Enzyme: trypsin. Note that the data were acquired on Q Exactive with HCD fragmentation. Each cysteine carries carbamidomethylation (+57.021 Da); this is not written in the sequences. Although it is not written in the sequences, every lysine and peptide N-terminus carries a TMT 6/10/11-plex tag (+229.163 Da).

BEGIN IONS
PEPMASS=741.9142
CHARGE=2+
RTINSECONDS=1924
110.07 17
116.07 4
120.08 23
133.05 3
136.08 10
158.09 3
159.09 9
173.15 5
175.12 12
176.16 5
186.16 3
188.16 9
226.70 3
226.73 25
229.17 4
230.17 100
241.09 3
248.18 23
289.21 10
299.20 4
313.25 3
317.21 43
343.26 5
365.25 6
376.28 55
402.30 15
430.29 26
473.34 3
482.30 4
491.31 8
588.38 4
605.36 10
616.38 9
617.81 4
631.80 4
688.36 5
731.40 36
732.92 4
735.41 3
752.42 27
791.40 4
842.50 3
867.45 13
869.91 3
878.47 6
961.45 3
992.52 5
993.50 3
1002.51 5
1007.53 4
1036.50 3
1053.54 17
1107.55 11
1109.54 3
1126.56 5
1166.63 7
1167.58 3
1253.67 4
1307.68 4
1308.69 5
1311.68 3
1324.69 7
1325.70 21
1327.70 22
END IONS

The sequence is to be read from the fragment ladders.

Precursor (2+) at m/z 741.9142: neutral mass 1481.814 Da.

With water plus a proton (19.018) as the starting point, the y ladder from the C-terminus reads:
y1 376.28: +357.26 = K(+229.16)
y2 491.31: +115.03 = D
y3 605.36: +114.05 = N
y4 752.42: +147.06 = F
y5 867.45: +115.03 = D
y6 1053.54: +186.09 = W
y7 1166.63: +113.09 = L/I
What is left from the last y ion to MH+: 316.19 = S with the terminal +229.16

b series, N-terminal end first, starting from the mass of a proton (1.007):
b1 317.21: +316.20 = S with the terminal +229.16
b2 430.29: +113.08 = L/I
b3 616.38: +186.09 = W
b4 731.40: +115.02 = D
b5 878.47: +147.07 = F
b6 992.52: +114.05 = N
b7 1107.55: +115.03 = D
From the last b ion to the whole peptide (MH+ - H2O): 357.26 = K(+229.16)

Matched to SIWDFNDK, 1481.792 Da calc. Telling L from I takes more than these masses.

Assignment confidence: 0.99
Assignments: 376.28 = y1+, 491.31 = y2+, 605.36 = y3+, 752.42 = y4+, 867.45 = y5+, 1053.54 = y6+, 1166.63 = y7+, 317.21 = b1+, 430.29 = b2+, 616.38 = b3+, 731.40 = b4+, 878.47 = b5+, 992.52 = b6+, 1107.55 = b7+, 1036.50 = y6-NH3+, 289.21 = a1+, 402.30 = a2+, 588.38 = a3+, 732.92 = precursor-H2O++, 120.08 = immonium F, 159.09 = immonium W, 230.17 = tag ion